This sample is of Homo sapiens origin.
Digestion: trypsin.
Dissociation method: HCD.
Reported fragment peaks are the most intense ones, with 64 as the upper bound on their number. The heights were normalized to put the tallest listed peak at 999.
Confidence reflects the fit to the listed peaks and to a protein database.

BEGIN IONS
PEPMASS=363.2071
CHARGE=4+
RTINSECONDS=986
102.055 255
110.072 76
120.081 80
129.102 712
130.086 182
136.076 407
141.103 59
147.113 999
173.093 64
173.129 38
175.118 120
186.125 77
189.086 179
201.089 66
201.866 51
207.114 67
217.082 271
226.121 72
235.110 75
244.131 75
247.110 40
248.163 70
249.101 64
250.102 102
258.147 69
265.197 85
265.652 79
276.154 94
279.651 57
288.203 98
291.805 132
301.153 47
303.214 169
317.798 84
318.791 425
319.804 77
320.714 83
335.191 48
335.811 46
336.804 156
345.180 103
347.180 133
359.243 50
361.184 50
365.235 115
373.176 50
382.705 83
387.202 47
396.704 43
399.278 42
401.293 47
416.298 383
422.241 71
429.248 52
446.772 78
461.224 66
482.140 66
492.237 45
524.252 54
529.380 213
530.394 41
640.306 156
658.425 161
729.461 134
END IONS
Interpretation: GKDKEYAEIIRK
Posterior probability: 99%
Elemental formula: C64H108N18O20 | Mass error: +0.4 ppm | Matched intensity: 60% | Backbone bonds with an ion: 10 of 11 | From protein: Ubiquitin-conjugating enzyme E2 R2 (UBE2R2, Q712K3) | Taxon: Homo sapiens | Stretches of unproven order: G1-K2
Annotation: y1 at 147.113, y2 at 303.214, y3 at 416.298, y4 at 529.380, y4(2+) at 265.197, y5 at 658.425, y6 at 729.461, y6(2+) at 365.235, y7(2+) at 446.772, y10(3+) at 422.241, b2 at 186.125, b3 at 301.153, b4 at 429.248, b5(2+) at 279.651, b6(2+) at 361.184, b7(2+) at 396.704, b8(2+) at 461.224, y1-18 at 129.102, y1-17 at 130.086, y3-17 at 399.278, y5-18(2+) at 320.714, int. AE-28 at 173.093, int. AE at 201.089, int. YA-28 at 207.114, int. YA at 235.110, int. KD at 244.131, int. KE at 258.147, int. DKE at 373.176, immonium E at 102.055, immonium Y at 136.076